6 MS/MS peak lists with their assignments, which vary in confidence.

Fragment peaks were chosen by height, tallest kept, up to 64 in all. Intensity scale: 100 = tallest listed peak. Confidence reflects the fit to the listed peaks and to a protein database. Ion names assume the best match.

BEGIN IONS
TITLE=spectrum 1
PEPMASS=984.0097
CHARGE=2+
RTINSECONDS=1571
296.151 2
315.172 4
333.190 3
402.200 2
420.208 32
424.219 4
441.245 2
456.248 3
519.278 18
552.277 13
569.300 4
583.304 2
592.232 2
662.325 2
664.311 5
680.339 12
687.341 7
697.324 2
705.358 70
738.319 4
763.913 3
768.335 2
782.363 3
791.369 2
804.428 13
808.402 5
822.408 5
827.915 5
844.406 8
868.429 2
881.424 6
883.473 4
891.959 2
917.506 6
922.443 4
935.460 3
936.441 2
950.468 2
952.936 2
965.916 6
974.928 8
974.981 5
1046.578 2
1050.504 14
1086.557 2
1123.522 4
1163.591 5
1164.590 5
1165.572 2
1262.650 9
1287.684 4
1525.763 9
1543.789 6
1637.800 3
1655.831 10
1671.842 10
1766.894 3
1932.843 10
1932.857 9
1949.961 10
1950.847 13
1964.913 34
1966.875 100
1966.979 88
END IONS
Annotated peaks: 420.208 [y4], 519.278 [y5], 705.358 [y6], 804.428 [y7], 917.506 [y8], 1287.684 [y11], 1543.789 [y13], 1671.842 [y14], 424.219 [b4], 552.277 [b5], 680.339 [b6], 808.402 [b7], 922.443 [b8], 1050.504 [b9], 1163.591 [b10], 1262.650 [b11], 315.172 [y3-H2O], 402.200 [y4-H2O], 687.341 [y6-H2O], 1525.763 [y13-H2O], 827.915 [y14-NH3 2+], 1766.894 [y15-H2O], 662.325 [b6-H2O], 791.369 [b7-NH3], 974.981 [prec-H2O 2+], 441.245 [int(AIQQ)], 1164.590 [b10 iso1]
Peptide call: [-18.0106]-EAIQQQQNQLVWVSEGK (moderate, 75%)

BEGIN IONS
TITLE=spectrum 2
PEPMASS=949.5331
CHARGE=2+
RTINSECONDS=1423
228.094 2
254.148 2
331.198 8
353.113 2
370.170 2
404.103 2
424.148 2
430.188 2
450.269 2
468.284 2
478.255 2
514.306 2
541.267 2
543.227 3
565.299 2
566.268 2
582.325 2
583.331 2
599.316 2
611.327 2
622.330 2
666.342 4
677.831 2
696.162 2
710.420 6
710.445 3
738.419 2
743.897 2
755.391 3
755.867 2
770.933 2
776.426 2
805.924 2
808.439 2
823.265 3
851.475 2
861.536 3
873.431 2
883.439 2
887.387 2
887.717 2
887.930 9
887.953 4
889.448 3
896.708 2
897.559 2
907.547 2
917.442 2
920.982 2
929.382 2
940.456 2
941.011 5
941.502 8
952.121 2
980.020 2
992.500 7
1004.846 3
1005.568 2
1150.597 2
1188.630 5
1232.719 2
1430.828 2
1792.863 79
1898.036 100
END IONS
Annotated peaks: 331.198 [y3], 666.342 [y6], 992.500 [y9], 1188.630 [y11], 851.475 [y16 2+], 468.284 [b5], 582.325 [b6], 710.420 [b7], 1232.719 [b12], 450.269 [b5-H2O], 565.299 [b6-NH3], 941.011 [prec-NH3 2+], 1898.036 [prec]
Peptide call: PVSLANKPVPTQSTFPSK (moderate, 70%)

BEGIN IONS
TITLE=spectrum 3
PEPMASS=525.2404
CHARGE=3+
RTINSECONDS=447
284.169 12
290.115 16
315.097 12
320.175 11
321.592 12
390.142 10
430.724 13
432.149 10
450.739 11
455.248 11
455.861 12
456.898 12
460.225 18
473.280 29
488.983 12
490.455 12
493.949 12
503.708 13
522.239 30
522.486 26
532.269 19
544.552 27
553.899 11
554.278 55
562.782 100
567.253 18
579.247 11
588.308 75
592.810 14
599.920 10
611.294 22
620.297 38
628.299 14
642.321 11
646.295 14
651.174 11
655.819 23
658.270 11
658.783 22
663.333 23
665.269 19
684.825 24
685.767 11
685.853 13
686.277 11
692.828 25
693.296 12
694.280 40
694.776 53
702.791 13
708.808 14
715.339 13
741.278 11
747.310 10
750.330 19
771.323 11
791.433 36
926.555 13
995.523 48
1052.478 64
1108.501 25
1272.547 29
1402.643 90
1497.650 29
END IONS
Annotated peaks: 284.169 [y2], 791.433 [y6], 995.523 [y8], 562.782 [y9 2+], 620.297 [y10 2+], 1402.643 [y11], 554.278 [y9-NH3 2+], 611.294 [y10-H2O 2+], 692.828 [y11-H2O 2+], 750.330 [y12-NH3 2+], 432.149 [b4-H2O], 1272.547 [b11-H2O]
Peptide call: GNYDEGFGH[+57.0215]KQHK (weak, 45%) / GNYDEGFGHK[+57.0215]QHK (very weak, 25%)
The doubt is over which residue is modified.

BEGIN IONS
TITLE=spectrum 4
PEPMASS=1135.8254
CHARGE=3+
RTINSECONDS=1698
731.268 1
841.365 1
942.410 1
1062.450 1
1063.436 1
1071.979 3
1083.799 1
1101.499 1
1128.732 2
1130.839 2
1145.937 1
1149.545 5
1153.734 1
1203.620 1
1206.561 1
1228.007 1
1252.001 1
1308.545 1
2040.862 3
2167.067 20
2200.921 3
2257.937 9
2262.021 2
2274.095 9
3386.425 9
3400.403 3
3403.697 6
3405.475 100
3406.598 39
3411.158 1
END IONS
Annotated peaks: no ion series assigned
Peptide call: unidentified

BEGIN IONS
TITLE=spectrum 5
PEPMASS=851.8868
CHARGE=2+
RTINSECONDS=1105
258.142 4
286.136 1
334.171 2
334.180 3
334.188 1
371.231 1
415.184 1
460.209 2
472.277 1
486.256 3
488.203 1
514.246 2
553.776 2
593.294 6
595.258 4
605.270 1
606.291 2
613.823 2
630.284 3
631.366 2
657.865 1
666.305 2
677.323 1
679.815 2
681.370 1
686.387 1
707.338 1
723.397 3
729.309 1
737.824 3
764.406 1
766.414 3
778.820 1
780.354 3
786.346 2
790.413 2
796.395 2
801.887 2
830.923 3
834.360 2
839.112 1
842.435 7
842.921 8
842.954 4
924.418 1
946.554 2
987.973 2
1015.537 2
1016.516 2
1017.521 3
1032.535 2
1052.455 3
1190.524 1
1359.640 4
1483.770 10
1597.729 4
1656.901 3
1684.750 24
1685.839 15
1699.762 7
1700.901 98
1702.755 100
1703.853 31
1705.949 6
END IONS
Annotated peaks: 593.294 [y5], 707.338 [y6], 1052.455 [y9], 595.258 [y10 2+], 1359.640 [y12], 737.824 [y13 2+], 514.246 [b5], 780.354 [b7], 778.820 [b14 2+], 729.309 [y13-NH3 2+], 486.256 [a5], 1702.755 [prec]
Peptide call: EVN[+0.9840]GIHEESNPFDSK (moderate, 75%)

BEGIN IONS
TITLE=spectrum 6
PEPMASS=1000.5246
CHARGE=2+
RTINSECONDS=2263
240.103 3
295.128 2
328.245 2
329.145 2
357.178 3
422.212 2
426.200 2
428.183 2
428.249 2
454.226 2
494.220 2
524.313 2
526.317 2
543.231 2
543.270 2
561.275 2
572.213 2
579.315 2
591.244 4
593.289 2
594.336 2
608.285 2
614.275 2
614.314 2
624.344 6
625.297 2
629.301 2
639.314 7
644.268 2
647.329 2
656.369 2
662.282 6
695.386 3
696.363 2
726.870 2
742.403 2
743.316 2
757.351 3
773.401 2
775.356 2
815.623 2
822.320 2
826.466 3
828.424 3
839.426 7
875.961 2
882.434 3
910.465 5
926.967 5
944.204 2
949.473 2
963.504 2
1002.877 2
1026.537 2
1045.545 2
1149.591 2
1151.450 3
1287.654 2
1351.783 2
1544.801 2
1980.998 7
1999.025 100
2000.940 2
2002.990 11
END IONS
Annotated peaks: 1045.545 [y8], 1287.654 [y10], 1544.801 [y13], 357.178 [b3], 543.270 [b5], 826.466 [b8], 624.344 [b6-H2O], 696.363 [b7-NH3]
Peptide call: LENVSVALEFLDH[+57.0215]ESIK (very weak, 25%) / LENVSVALEFLDHE[+57.0215]SIK (very weak, 10%) / LENVSVALEFLD[+57.0215]HESIK (very weak, 5%)
The doubt is over which residue is modified.

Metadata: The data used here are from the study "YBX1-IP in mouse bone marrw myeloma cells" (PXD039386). The sample was obtained from Mus musculus. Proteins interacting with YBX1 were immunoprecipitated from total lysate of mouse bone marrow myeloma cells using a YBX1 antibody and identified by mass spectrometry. The sample: material: bone marrow myeloma cells; treatment: immunoprecipitation with anti-YBX1 antibody; extract: YBX1 immunoprecipitate, in-gel trypsin digest. The digestion used trypsin. Note that the data were acquired on Q Exactive HF with CID fragmentation.